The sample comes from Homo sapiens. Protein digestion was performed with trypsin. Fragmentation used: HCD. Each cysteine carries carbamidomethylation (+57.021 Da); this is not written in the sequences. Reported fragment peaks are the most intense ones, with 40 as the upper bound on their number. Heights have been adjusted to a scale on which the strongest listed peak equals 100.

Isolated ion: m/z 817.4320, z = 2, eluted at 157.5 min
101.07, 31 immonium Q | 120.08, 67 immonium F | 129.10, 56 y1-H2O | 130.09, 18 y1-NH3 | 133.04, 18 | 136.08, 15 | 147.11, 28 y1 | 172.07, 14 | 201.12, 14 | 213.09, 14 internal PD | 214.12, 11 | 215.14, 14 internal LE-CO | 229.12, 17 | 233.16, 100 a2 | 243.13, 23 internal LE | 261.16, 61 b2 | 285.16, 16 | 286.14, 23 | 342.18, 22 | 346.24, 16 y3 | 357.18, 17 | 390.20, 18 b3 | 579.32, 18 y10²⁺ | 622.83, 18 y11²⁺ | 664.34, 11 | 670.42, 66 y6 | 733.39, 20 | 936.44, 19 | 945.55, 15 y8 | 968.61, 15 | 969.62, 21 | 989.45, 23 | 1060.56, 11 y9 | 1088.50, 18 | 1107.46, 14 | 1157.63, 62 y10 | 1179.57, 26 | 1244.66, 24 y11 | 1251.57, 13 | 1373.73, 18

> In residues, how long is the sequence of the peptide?
14 amino acid residues.

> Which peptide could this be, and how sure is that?
  FLESPDFQPNIAKK	near certain

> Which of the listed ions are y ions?
y1, y3, y6, y8, y9, y10 and y11.